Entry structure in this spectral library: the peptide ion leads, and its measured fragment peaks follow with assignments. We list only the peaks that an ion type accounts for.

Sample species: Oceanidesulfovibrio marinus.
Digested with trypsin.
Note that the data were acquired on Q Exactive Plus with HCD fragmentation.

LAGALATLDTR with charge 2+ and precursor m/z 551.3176
112.087 4 immonium R-NH3
157.133 59 a2
158.092 5 y1-NH3
175.119 23 y1
185.128 47 b2
200.103 16 AGA internal
242.149 59 b3
276.166 100 y2
285.191 29 a4
313.186 30 b4
386.222 4 y7-H2O^2+
391.193 7 y3
504.278 7 y4
605.324 29 y5
658.354 3 y6-H2O
676.361 56 y6
789.446 33 y7
860.483 7 y8
917.504 43 y9
988.540 15 y10
Confidence in the match: 0.99

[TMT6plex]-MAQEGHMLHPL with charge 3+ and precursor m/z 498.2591
102.055 5 immonium E
110.071 100 immonium H
223.155 5 LH-CO internal
229.154 82 y2
230.170 18 whole tag
235.118 5 HP internal
251.150 4 LH internal
361.210 5 b1
382.189 8 HML internal
432.247 9 b2
442.217 50 b6^2+
507.738 28 b7^2+
560.305 10 b3
564.279 13 b8^2+
632.809 7 b9^2+
689.347 6 b4
746.369 13 b5
883.429 5 b6
1014.468 5 b7
1127.550 6 b8
Confidence in the match: 0.99

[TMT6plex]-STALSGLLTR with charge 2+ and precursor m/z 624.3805
112.087 12 immonium R-NH3
158.092 13 y1-NH3
175.119 100 y1
230.170 81 whole tag
259.139 26 y2-NH3
317.201 22 b1
372.223 17 y3-NH3
418.249 13 b2
489.287 14 b3
602.367 45 b4
615.372 47 p-H2O^2+
689.401 10 b5
746.425 36 b6
759.475 11 y7
830.505 18 y8
859.508 38 b7
931.556 19 y9
972.592 24 b8
1073.632 11 b9
Confidence in the match: 0.99

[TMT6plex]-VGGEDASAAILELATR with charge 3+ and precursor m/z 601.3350
157.133 11 AI-CO internal
175.119 28 y1
185.128 8 AI internal
230.170 48 whole tag
243.134 11 LE internal
276.166 25 y2
329.238 9 b1
347.203 31 y3
460.287 48 y4
572.324 22 b4
589.330 80 y5
687.351 56 b5
702.414 100 y6
758.387 29 b6
815.499 43 y7
827.410 50 b7-H2O
845.420 17 b7
886.536 38 y8
916.459 24 b8
957.573 10 y9
987.494 62 b9
1044.599 26 y10
1100.578 8 b10
Confidence in the match: 0.99